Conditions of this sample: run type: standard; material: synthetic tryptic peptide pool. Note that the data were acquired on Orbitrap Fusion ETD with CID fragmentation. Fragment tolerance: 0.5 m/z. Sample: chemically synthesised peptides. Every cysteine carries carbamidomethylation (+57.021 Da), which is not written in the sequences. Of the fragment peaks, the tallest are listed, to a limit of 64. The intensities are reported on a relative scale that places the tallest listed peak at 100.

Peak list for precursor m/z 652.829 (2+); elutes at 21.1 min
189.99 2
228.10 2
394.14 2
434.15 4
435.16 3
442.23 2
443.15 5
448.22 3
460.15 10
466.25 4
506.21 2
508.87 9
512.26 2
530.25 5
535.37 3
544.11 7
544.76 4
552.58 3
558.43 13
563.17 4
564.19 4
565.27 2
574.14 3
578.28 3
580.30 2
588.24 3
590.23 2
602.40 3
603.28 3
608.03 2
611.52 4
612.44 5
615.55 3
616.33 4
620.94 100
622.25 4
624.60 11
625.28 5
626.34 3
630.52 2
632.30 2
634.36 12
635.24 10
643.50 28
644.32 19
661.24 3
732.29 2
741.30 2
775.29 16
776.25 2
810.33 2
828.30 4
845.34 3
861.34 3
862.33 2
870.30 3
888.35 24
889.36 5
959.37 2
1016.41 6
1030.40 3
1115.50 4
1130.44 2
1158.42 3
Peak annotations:
- y4, 460.15
- y5 +N, 574.14
- y6 +S, 661.24
- y7 +N, 775.29
- y8 +L, 888.35
- y9 +K, 1016.41
- y9++, 508.87
- y10 +V, 1115.50
- y10++, 558.43
- b1 +[+42.0106]-M[+15.9949], 189.99
- b4 +VKL, 530.25
- b7 +NSN, 845.34
- b10 +PSE, 1158.42
- y4-H2O, 442.23
- y4-NH3, 443.15
- y8-H2O, 870.30
- b4-H2O, 512.26
- b7-NH3, 828.30
- precursor-H2O++, 643.50
- y7 iso1, 776.25
- y8 iso1, 889.36
Sequence: [+42.0106]-M[+15.9949]VKLNSNPSEK
Posterior probability: 99%
Modifications: acetylation on the N-terminus and oxidation on M1; Molecular formula: C54H93N15O20S; Share of listed intensity explained: 37%; Bonds covered: 8 of 10; Observed mass: 1303.643 Da; Residues whose order the peaks leave open: P8-E10